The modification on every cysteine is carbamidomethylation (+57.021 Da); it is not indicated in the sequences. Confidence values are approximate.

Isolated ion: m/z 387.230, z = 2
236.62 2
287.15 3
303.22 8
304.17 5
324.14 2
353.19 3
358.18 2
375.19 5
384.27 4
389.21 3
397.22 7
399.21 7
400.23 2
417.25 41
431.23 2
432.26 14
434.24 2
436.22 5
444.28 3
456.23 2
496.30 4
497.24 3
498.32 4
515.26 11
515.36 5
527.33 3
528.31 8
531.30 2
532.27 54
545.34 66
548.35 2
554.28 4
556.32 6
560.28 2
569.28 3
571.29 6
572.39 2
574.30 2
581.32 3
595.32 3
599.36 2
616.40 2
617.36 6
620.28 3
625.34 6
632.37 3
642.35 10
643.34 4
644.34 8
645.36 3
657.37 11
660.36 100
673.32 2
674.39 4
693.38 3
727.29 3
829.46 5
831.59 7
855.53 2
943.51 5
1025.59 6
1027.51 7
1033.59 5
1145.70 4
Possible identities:
- LKDQAAK - 85%
Share of listed intensity explained: 42%
Cleavages seen: 4 of 6
Protein: Transcriptional enhancer factor TEF-3 (TEAD4, Q15561)
Organism: Homo sapiens
Peak assignments: 417.25: y(4), 528.31: a(5), 532.27: y(5), 556.32: b(5), 642.35: y(6)-H2O, 643.34: y(6)-NH3, 660.36: y(6)

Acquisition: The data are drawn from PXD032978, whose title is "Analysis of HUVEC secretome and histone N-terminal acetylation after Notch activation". Sample organism: Homo sapiens. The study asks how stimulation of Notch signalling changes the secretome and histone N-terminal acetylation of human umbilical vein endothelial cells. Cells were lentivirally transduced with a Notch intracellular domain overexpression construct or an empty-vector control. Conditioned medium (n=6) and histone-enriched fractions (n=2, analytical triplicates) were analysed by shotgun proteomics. Conditioned medium acetone-precipitated, or histones extracted by kit; DTT/iodoacetamide, trypsin digestion, C18 stage-tip desalting; nanoElute C18 gradient 2-35% acetonitrile; timsTOF Pro DDA-PASEF positive mode. Conditions of this sample: strain: HUVEC; method: timsTOF Pro DDA-PASEF positive mode, C18 nanoLC. Digest: trypsin.